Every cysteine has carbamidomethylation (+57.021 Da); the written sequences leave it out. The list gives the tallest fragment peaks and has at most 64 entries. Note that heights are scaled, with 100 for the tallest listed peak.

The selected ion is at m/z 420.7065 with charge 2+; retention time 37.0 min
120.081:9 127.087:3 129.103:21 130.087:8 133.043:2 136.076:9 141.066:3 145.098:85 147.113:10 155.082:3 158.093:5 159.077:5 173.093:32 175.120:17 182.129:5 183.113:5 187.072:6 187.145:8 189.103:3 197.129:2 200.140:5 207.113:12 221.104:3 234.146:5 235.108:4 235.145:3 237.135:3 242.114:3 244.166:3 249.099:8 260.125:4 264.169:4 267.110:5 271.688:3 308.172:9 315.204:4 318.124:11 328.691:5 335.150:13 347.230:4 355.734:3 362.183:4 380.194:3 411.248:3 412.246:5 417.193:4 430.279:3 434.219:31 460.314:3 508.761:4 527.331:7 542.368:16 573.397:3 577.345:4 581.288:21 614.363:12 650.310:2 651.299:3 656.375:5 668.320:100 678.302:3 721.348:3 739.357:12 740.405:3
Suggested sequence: TASFVCR
How sure: very high, 99%
Competing matches: nothing close
Elemental formula: C35H57N11O11S
Share of listed intensity explained: 63%
Bond coverage: 6 of 6
Protein match: Splicing factor, suppressor of white-apricot homolog (SFSWAP, Q12872)
Organism: Homo sapiens
Precursor neutral mass: 839.398 Da
Residues whose order the peaks leave open: none
Peaks accounted for:
120.081 9 Imm-F
127.087 3 unassigned
129.103 21 unassigned
130.087 8 unassigned
133.043 2 Imm-C(cam)
136.076 9 unassigned
141.066 3 int(AS-H2O)
145.098 85 a2
147.113 10 unassigned
155.082 3 b2-H2O
158.093 5 y1-NH3
159.077 5 int(AS)
173.093 32 b2
175.120 17 y1
182.129 5 unassigned
183.113 5 unassigned
187.072 6 unassigned
187.145 8 unassigned
189.103 3 unassigned
197.129 2 unassigned
200.140 5 unassigned
207.113 12 int(SF-CO)
221.104 3 unassigned
234.146 5 unassigned
235.108 4 int(SF)
235.145 3 unassigned
237.135 3 unassigned
242.114 3 b3-H2O
244.166 3 unassigned
249.099 8 unassigned
260.125 4 b3
264.169 4 unassigned
267.110 5 unassigned
271.688 3 unassigned
308.172 9 unassigned
315.204 4 unassigned
318.124 11 y2-NH3
328.691 5 unassigned
335.150 13 y2
347.230 4 unassigned
355.734 3 unassigned
362.183 4 unassigned
380.194 3 unassigned
411.248 3 unassigned
412.246 5 unassigned
417.193 4 y3-NH3
430.279 3 unassigned
434.219 31 y3
460.314 3 unassigned
508.761 4 unassigned
527.331 7 unassigned
542.368 16 unassigned
573.397 3 unassigned
577.345 4 unassigned
581.288 21 y4
614.363 12 unassigned
650.310 2 y5-H2O
651.299 3 y5-NH3
656.375 5 unassigned
668.320 100 y5
678.302 3 unassigned
721.348 3 y6-H2O
739.357 12 y6
740.405 3 unassigned

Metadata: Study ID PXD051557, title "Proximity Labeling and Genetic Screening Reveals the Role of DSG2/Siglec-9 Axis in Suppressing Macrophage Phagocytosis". The sample is from Homo sapiens. Enzyme used for proteolysis: trypsin. The mass spectrometer used was Q Exactive, with HCD as the fragmentation method.